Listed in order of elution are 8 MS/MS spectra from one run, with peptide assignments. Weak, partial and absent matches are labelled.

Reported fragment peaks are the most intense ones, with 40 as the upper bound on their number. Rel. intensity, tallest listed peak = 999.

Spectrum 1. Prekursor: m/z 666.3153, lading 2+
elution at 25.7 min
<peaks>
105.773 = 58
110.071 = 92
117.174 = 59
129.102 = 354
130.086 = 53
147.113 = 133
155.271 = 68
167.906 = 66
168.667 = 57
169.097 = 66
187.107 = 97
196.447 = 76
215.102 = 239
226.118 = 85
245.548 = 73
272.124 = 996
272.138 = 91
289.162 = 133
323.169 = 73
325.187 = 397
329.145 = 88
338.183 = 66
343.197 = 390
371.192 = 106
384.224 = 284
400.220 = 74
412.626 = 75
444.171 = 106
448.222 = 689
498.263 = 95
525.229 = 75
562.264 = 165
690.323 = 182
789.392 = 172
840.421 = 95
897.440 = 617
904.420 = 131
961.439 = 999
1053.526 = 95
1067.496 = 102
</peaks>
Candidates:
1) VN[+0.9840]GVGDVQNP[+15.9949]GMK (tentative)
2) VN[+0.9840]GVGDVQNPGM[+15.9949]K (tentative)
The doubt is over which residue is modified.
Taxon: Prevotella intermedia
Labelled peaks (top candidate):
147.11 → y1+ +K
448.22 → y4+ +P[+15.9949]GM
562.26 → y5+ +N
690.32 → y6+ +Q
789.39 → y7+ +V
904.42 → y8+ +D
961.44 → y9+ +G
215.10 → b2+ +VN[+0.9840]
272.12 → b3+ +G
371.19 → b4+ +V
129.10 → y1-H2O+
130.09 → y1-NH3+
525.23 → b6-H2O+
187.11 → a2+
343.20 → a4+
329.15 → int N[+0.9840]GVG

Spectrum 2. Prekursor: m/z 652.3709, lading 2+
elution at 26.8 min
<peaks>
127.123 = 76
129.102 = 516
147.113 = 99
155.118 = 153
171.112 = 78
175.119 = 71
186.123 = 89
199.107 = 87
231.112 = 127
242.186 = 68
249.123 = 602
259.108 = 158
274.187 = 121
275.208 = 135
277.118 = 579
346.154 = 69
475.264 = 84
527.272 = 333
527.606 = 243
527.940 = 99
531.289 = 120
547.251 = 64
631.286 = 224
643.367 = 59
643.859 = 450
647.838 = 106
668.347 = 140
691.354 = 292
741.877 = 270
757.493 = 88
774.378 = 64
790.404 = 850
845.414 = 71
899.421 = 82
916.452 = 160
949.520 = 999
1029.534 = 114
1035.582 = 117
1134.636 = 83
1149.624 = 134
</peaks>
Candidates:
1) [+26.0157]-KNYDGAVAALKK (fairly confident)
PTMs: an acetaldehyde adduct on the N-terminus
Calculated monoisotopic mass: 1302.7296 Da
Explained intensity: 29%
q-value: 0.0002
Labelled peaks:
147.11 → y1+ +K
275.21 → y2+ +K
757.49 → y8+
1035.58 → y10+ +YD
1149.62 → y11+ +N
155.12 → b1+ +[+26.0157]-K
547.25 → b4+ +NYD
774.38 → b7+ +GAV
845.41 → b8+ +A
916.45 → b9+ +A
1029.53 → b10+ +L
129.10 → y1-H2O+
899.42 → b9-NH3+
127.12 → a1+
643.37 → parent-H2O++
643.86 → parent-NH3++

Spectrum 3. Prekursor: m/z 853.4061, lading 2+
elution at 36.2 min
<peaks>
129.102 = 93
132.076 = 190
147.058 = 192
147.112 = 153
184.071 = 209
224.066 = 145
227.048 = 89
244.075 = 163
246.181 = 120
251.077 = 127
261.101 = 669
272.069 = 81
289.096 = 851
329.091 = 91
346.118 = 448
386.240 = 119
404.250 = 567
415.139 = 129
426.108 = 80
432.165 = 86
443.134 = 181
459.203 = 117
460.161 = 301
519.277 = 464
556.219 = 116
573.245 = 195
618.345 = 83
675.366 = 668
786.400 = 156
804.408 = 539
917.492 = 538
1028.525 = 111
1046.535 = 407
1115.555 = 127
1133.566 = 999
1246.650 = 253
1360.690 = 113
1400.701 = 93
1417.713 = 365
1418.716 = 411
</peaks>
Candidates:
1) NC[+71.0371]GNLSEIEGVDGTVK (leaning)
Labelled peaks:
147.11 → y1+ +K
246.18 → y2+ +V
404.25 → y4+ +GT
519.28 → y5+ +D
618.35 → y6+ +V
675.37 → y7+ +G
804.41 → y8+ +E
917.49 → y9+ +I
1046.54 → y10+ +E
1133.57 → y11+ +S
1246.65 → y12+ +L
1360.69 → y13+ +N
1417.71 → y14+ +G
289.10 → b2+ +NC[+71.0371]
346.12 → b3+ +G
460.16 → b4+ +N
573.25 → b5+ +L
129.10 → y1-H2O+
386.24 → y4-H2O+
786.40 → y8-H2O+
1028.53 → y10-H2O+
1115.56 → y11-H2O+
1400.70 → y14-NH3+
272.07 → b2-NH3+
329.09 → b3-NH3+
443.13 → b4-NH3+
556.22 → b5-NH3+
261.10 → a2+
432.17 → a4+
459.20 → int C[+71.0371]GNL
1418.72 → y14+ isotope

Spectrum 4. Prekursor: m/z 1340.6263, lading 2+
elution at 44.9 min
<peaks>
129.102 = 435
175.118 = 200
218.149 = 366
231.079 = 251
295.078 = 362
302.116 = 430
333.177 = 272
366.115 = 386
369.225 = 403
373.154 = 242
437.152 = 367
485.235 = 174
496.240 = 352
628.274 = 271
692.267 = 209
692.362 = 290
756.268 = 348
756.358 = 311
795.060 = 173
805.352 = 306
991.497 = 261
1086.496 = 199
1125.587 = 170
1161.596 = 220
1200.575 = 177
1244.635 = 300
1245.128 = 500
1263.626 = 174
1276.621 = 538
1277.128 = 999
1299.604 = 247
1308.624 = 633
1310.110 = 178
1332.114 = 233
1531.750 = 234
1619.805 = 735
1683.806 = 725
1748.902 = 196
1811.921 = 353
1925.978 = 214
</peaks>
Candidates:
1) M[+31.9898]MAAGFDIKPTQSAIC[+57.0215]AVM[+15.9949]LYDAK (doubtful)
2) MM[+31.9898]AAGFDIKPTQSAIC[+57.0215]AVM[+15.9949]LYDAK (doubtful)
The doubt is over which residue is modified.
Labelled peaks (top candidate):
218.15 → y2+ +AK
333.18 → y3+ +D
496.24 → y4+ +Y
756.36 → y6+ +M[+15.9949]L
1086.50 → y9+ +C[+57.0215]AV
1683.81 → y15+
295.08 → b2+ +M[+31.9898]M
366.12 → b3+ +A
437.15 → b4+ +A
756.27 → b7+ +GFD
129.10 → y1-H2O+
692.36 → y6-CH4SO+
1619.81 → y15-CH4SO+
1308.62 → parent-CH4SO++
1332.11 → parent-NH3++
485.24 → int PTQSA

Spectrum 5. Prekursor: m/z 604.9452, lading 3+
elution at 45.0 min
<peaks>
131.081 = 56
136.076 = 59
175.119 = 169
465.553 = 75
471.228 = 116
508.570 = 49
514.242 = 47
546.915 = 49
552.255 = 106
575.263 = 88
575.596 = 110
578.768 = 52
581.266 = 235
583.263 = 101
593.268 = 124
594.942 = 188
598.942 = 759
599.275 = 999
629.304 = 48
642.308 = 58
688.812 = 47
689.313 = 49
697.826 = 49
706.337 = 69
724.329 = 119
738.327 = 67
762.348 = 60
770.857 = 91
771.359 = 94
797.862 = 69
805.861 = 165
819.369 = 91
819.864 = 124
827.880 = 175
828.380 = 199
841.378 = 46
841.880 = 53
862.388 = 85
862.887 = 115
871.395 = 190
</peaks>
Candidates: unidentified

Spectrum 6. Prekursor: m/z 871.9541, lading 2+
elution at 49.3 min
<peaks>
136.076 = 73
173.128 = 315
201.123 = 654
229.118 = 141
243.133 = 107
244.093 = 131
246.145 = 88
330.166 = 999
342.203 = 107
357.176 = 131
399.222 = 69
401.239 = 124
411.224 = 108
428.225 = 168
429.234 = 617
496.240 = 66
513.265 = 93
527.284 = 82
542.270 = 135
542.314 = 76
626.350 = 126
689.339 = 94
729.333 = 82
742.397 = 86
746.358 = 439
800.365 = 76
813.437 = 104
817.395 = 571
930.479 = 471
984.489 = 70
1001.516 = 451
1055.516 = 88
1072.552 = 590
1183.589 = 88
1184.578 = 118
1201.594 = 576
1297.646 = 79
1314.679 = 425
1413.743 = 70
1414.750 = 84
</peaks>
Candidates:
1) SLEVIEAALAGFNH[+57.0215]SK (leaning)
Labelled peaks:
428.23 → y3+ +H[+57.0215]SK
542.27 → y4+ +N
689.34 → y5+ +F
746.36 → y6+ +G
817.40 → y7+ +A
930.48 → y8+ +L
1001.52 → y9+ +A
1072.55 → y10+ +A
1201.59 → y11+ +E
1314.68 → y12+ +I
1413.74 → y13+ +V
201.12 → b2+ +SL
330.17 → b3+ +E
429.23 → b4+ +V
542.31 → b5+ +I
742.40 → b7+ +EA
813.44 → b8+ +A
729.33 → y6-NH3+
800.37 → y7-NH3+
984.49 → y9-NH3+
1183.59 → y11-H2O+
1184.58 → y11-NH3+
1297.65 → y12-NH3+
411.22 → b4-H2O+
173.13 → a2+
401.24 → a4+
229.12 → int EV
243.13 → int LE
342.20 → int LEV
1414.75 → y13+ isotope

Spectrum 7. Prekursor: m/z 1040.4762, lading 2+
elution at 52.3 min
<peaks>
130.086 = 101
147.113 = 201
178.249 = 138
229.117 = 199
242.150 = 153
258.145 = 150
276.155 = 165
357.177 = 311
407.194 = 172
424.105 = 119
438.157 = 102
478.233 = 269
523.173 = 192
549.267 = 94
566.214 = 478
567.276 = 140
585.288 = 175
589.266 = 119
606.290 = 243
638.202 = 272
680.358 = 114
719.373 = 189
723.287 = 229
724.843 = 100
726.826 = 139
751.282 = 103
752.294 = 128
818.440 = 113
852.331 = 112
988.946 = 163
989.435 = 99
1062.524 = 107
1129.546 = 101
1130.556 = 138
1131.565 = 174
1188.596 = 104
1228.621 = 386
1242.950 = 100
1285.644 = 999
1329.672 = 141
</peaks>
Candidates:
1) VELQDITPPESVLQAMEK + an iron(III) ion in place of three protons (+52.911 Da) (site open) (fairly confident)
Labelled peaks:
147.11 → y1+ +K
276.16 → y2+ +E
407.19 → y3+ +M
478.23 → y4+ +A
606.29 → y5+ +Q
719.37 → y6+ +L
818.44 → y7+ +V
1131.57 → y10+ +PES
1228.62 → y11+ +P
1329.67 → y12+ +T
229.12 → b2+ +VE
638.20 → b5+ +LQD[+52.9115]
751.28 → b6+ +I
852.33 → b7+ +T
130.09 → y1-NH3+
258.15 → y2-H2O+
589.27 → y5-NH3+
723.29 → a6+
242.15 → int LQ
523.17 → int LQD[+52.9115]I

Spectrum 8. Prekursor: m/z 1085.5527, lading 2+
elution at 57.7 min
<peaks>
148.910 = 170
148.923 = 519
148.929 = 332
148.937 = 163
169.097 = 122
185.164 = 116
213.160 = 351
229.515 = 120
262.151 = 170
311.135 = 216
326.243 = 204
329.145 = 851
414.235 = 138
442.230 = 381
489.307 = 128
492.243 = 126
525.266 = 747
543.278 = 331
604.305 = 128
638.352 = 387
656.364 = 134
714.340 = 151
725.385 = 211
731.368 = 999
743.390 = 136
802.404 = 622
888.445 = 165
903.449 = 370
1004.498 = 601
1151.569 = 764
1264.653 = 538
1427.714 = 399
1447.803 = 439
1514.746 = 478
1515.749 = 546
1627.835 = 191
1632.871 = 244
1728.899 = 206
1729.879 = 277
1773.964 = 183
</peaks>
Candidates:
1) [+26.0157]-TSNITLSYLFTTAPAATESR (leaning)
Labelled peaks:
262.15 → y2+ +SR
492.24 → y4+ +TE
731.37 → y7+ +PAA
802.40 → y8+ +A
903.45 → y9+ +T
1004.50 → y10+ +T
1151.57 → y11+ +F
1264.65 → y12+ +L
1427.71 → y13+ +Y
1514.75 → y14+ +S
1627.84 → y15+ +L
1728.90 → y16+ +T
329.15 → b3+ +[+26.0157]-TSN
442.23 → b4+ +I
543.28 → b5+ +T
656.36 → b6+ +L
743.39 → b7+ +S
714.34 → y7-NH3+
311.14 → b3-H2O+
525.27 → b5-H2O+
638.35 → b6-H2O+
725.39 → b7-H2O+
888.45 → b8-H2O+
414.24 → a4+
169.10 → int AP
1515.75 → y14+ isotope

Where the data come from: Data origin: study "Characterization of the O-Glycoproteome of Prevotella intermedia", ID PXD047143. In terms of species, the sample is from Prevotella intermedia ATCC 25611 = DSM 20706. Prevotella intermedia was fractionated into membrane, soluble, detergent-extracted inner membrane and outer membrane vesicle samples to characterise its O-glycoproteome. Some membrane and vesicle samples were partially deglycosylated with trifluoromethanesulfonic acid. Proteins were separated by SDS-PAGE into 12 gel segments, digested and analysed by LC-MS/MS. The sample: strain: ATCC 25611. The protease here was trypsin. Tandem mass spectra were obtained on Orbitrap Fusion Lumos.